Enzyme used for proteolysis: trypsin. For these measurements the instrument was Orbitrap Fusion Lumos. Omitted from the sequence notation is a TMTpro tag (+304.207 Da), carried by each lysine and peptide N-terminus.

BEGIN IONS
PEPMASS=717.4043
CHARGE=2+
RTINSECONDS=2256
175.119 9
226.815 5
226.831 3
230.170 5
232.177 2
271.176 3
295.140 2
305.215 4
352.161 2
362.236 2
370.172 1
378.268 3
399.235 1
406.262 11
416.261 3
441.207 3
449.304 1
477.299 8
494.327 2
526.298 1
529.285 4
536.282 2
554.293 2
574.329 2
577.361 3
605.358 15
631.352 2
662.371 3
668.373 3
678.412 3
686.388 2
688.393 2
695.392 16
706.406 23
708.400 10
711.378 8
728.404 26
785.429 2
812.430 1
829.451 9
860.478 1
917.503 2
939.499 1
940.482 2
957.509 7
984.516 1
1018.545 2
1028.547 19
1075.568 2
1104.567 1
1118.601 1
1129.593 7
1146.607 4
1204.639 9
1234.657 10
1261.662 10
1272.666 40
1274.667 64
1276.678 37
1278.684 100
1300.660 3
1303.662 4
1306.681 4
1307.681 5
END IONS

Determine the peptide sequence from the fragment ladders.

Neutral precursor mass: 1432.794 Da, from m/z 717.4043 at charge 2+.

y ions: C-terminus first, starting mass water plus a proton (19.018):
y1 175.119: +156.101 = R
y? 416.261: +241.142 = a gap that may be L/I + Q (this step gives no order)
y? 574.329: +158.068 = a gap that may be A + S, or G + T (this step gives no order)
y? 631.352: +57.023 = G
y? 728.404: +97.052 = P
y? 829.451: +101.047 = T
y? 957.509: +128.058 = Q
y? 1028.547: +71.038 = A
The gap from the last y ion to the whole peptide (MH+) is 405.25, which corresponds to T with the terminal +304.21

Here is the b series, read from the N-terminus and starting from a proton (1.007):
b1 406.262: +405.255 = T with the terminal +304.21
b2 477.299: +71.037 = A
b3 605.358: +128.059 = Q
b4 706.406: +101.048 = T
b6 860.478: +154.072 = a gap that may be G + P (this step gives no order)
b7 917.503: +57.025 = G
b8 1018.545: +101.042 = T
b9 1075.568: +57.023 = G
b10 1146.607: +71.039 = A
Difference between MH+ less water and the last b ion: 269.18 = a gap that may be L/I + R (this step gives no order)

Across the two ladders, b 1146.607 to the complement of y 175.119: 113.08 = L/I

Peptide match TAQTPGGTGALR; calc. mass 1432.796 Da. Caveat: nothing in these steps tells L from I.

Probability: 0.99
Peak identities:
y1: 175.119
y2-NH3: 271.176
whole tag: 305.215
internal-PGGTG: 370.172
a1: 378.268
y4-NH3: 399.235
b1: 406.262
y4: 416.261
internal-PGGTGA: 441.207
a2: 449.304
b2: 477.299
y6: 574.329
a3: 577.361
b3: 605.358
y7: 631.352
a4: 678.412
b4-H2O: 688.393
b4: 706.406
parent-H2O^2: 708.400
y8-NH3: 711.378
y8: 728.404
y9-NH3: 812.430
y9: 829.451
b6: 860.478
b7: 917.503
y10-H2O: 939.499
y10-NH3: 940.482
y10: 957.509
b8: 1018.545
y11: 1028.547
b9: 1075.568
b10: 1146.607